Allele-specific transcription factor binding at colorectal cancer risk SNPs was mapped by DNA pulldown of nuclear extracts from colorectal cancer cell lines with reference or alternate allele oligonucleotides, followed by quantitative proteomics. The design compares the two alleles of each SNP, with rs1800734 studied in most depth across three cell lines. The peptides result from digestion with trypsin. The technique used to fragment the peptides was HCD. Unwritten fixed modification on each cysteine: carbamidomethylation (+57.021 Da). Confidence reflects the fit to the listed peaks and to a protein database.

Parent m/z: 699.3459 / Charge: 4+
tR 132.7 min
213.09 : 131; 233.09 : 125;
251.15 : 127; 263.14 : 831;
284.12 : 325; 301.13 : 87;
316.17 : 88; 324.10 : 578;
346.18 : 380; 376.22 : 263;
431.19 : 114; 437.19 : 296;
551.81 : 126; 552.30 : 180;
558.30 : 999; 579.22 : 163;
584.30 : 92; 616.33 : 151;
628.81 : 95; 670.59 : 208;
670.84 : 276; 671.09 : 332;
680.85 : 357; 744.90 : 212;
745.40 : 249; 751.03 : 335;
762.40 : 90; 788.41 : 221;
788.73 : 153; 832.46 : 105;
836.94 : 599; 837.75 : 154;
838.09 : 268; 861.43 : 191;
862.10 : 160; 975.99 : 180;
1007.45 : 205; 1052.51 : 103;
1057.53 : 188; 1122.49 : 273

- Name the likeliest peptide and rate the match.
    DPAFLHYYDPSKEENRPVGGFSLR | 99%

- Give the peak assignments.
  y8 = 832.46 | y10²⁺ = 551.81 | y11²⁺ = 616.33 | y12²⁺ = 680.85 | y13²⁺ = 744.90 | y14²⁺ = 788.41 | y15²⁺ = 836.94 | y15³⁺ = 558.30 | y17²⁺ = 975.99 | y18²⁺ = 1057.53 | y19³⁺ = 751.03 | y20³⁺ = 788.73 | y21³⁺ = 837.75 | y22³⁺ = 861.43 | y23⁴⁺ = 670.59 | b2 = 213.09 | b3 = 284.12 | b4 = 431.19 | b8 = 1007.45 | b9 = 1122.49 | int(LH) = 251.15 | int(HY) = 301.13 | int(PAF) = 316.17 | int(HYYD) = 579.22 | y23⁴⁺ M+1 = 670.84 | y23⁴⁺ M+2 = 671.09 | y13²⁺ M+1 = 745.40 | y21³⁺ M+1 = 838.09